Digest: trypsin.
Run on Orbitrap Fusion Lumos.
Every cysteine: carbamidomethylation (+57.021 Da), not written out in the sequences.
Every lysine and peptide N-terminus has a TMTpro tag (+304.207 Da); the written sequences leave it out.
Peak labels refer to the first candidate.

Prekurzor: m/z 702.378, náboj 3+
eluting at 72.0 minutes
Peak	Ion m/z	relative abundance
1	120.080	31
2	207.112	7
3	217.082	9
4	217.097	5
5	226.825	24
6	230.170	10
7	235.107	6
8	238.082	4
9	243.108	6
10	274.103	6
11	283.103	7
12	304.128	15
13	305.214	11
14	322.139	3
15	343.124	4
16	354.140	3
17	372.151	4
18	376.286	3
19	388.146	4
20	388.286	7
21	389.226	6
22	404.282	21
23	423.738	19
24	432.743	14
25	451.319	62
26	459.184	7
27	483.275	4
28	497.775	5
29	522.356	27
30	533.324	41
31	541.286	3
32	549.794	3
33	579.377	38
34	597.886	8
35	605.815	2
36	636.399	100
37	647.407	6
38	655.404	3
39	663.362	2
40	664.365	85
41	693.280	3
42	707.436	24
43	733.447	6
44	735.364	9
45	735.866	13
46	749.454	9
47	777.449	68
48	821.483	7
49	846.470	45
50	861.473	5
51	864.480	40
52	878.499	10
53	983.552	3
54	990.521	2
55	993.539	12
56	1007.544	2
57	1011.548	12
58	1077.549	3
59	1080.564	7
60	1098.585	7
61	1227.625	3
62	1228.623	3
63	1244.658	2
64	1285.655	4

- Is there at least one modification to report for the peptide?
  Negative.

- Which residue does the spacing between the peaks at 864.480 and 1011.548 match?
  A residue mass of 147.068, that of phenylalanine (F), matches the observed gap of 147.068.

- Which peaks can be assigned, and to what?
  - 120.08: imm(F)
- 207.11: internal SF-CO
- 217.08: internal SE
- 217.10: internal SF-H2O
- 235.11: internal SF
- 243.11: internal GNA
- 274.10: internal SEG
- 304.13: internal SFS-H2O
- 305.21: cleaved tag
- 322.14: internal SFS
- 372.15: internal EGNA
- 376.29: a1+
- 388.15: internal SEGN
- 404.28: b1+
- 451.32: y1+
- 522.36: y2+
- 533.32: b2+
- 579.38: y3+
- 636.40: y4+
- 664.37: b3+
- 707.44: y5+
- 749.45: a4+
- 777.45: b4+
- 821.48: y6+
- 846.47: b5-H2O+
- 861.47: y7-NH3+
- 864.48: b5+
- 878.50: y7+
- 983.55: a6+
- 990.52: y8-NH3+
- 993.54: b6-H2O+
- 1007.54: y8+
- 1011.55: b6+
- 1077.55: y9-NH3+
- 1080.56: b7-H2O+
- 1098.59: b7+
- 1227.63: b8+
- 1228.62: b8+ iso1

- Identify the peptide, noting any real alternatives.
  VEMISFSEGNAGGAK, 0.90; else VEMLSFSEGNAGGAK, 0.05
The I/L forms fit the peaks equally well.

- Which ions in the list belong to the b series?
  b1, b2, b3, b4, b5, b6, b7 and b8.